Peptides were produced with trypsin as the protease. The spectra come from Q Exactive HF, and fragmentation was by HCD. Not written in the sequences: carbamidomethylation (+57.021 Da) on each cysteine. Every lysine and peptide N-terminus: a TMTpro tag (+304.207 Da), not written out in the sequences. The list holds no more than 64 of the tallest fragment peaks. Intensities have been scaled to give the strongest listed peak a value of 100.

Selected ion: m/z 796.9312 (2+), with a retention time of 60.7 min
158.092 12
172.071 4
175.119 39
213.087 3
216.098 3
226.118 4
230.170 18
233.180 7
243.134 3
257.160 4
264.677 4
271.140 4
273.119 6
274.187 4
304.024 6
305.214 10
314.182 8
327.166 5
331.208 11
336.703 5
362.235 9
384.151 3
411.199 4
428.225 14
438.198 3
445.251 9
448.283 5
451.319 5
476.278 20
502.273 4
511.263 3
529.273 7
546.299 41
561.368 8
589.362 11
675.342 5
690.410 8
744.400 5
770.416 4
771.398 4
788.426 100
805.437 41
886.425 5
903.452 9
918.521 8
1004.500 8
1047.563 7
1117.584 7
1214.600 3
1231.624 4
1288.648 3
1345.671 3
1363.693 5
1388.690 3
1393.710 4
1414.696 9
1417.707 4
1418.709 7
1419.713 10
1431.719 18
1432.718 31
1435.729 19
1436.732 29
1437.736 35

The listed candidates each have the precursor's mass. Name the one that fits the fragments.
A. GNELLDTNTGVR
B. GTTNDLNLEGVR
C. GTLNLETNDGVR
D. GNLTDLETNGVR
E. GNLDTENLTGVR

D, peptide GNLTDLETNGVR.

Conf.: firm, 99%
Matched peaks: y(7) at 788.426; b(5) at 805.437; y(5) at 546.299; y(1) at 175.119; b(2) at 476.278; y(4)-NH3 at 428.225; y(1)-NH3 at 158.092; y(3) at 331.208; b(3) at 589.362; tag ion at 305.214; y(8) at 903.452; b(1) at 362.235; y(4) at 445.251; b(4) at 690.410; b(6) at 918.521; y(9) at 1004.500; y(3)-NH3 at 314.182; a(3) at 561.368; y(10) at 1117.584; y(5)-NH3 at 529.273; b(7) at 1047.563; int TNG at 273.119; y(8)-NH3 at 886.425; y(6) at 675.342; a(2) at 448.283; y(7)-H2O at 770.416; y(2)-NH3 at 257.160; y(2) at 274.187; y(11) at 1231.624; int NGV at 271.140; y(7)-NH3 at 771.398; int NG at 172.071; y(11)-NH3 at 1214.600; int LE at 243.134; int TN at 216.098